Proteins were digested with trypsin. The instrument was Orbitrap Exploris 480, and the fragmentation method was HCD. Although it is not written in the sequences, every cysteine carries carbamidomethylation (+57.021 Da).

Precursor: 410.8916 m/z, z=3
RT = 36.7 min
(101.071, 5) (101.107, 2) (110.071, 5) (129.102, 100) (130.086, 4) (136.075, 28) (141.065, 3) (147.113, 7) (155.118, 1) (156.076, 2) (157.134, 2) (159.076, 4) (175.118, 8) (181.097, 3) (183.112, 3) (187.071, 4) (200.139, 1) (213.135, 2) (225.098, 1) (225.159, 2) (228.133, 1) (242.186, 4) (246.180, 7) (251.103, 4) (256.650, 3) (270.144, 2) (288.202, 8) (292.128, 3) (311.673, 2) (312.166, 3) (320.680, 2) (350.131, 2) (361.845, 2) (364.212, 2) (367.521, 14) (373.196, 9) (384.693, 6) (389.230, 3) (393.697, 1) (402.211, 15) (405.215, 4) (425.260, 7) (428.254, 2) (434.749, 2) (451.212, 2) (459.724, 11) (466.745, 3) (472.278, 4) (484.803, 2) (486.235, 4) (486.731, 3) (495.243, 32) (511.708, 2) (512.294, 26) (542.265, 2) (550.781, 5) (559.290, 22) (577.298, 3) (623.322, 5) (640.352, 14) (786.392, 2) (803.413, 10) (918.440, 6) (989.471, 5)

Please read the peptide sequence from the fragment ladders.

The precursor's neutral mass is 1229.653 Da, given m/z 410.8916 and charge 3+.

The y ions, taken from the C-terminus, build up from water plus a proton (19.018):
y1 175.118: +156.100 = R
y2 288.202: +113.084 = L/I
y3 425.260: +137.058 = H
y4 512.294: +87.034 = S
y5 640.352: +128.058 = Q
y6 803.413: +163.061 = Y
y7 918.440: +115.027 = D
y8 989.471: +71.031 = A
From the last y ion up to MH+: 241.19 = possibly K + L/I (order not shown)

Beginning at a proton (1.007), read the b ions from the N-terminus:
b2 242.186: +241.179 = possibly K + L/I (order not shown)
b(n) 428.254: +186.068 = possibly W, or A + D, or E + G (order not shown)

Sequence with mass gaps: {241.179}ADYQSHLR. L is written for L/I.

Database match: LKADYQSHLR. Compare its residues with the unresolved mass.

LK accounts for the 241.179 gap (calc. 241.179).
Whole peptide: calculated 1229.652 Da, measured 1229.653.

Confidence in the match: 99%
Marked peaks: 495.243 = y8^2, 136.075 = Y immonium, 512.294 = y4, 559.290 = y9^2, 402.211 = y6^2, 640.352 = y5, 459.724 = y7^2, 803.413 = y6, 373.196 = y9^3, 175.118 = y1, 288.202 = y2, 425.260 = y3, 918.440 = y7, 110.071 = H immonium, 989.471 = y8, 101.071 = Q immonium, 550.781 = y9-NH3^2, 623.322 = y5-NH3, 187.071 = int(AD), 405.215 = parent-NH3^3, 486.235 = y8-H2O^2, 159.076 = int(AD-CO), 242.186 = b2, 486.731 = y8-NH3^2, 292.128 = int(YQ), 256.650 = y4^2, 312.166 = y5-NH3^2, 428.254 = b4, 451.212 = y7-NH3^2, 225.159 = b2-NH3, 320.680 = y5^2, 786.392 = y6-NH3, 311.673 = y5-H2O^2, 213.135 = y3^2, 101.107 = K immonium, 393.697 = y6-NH3^2, 200.139 = int(KA), 225.098 = int(SH)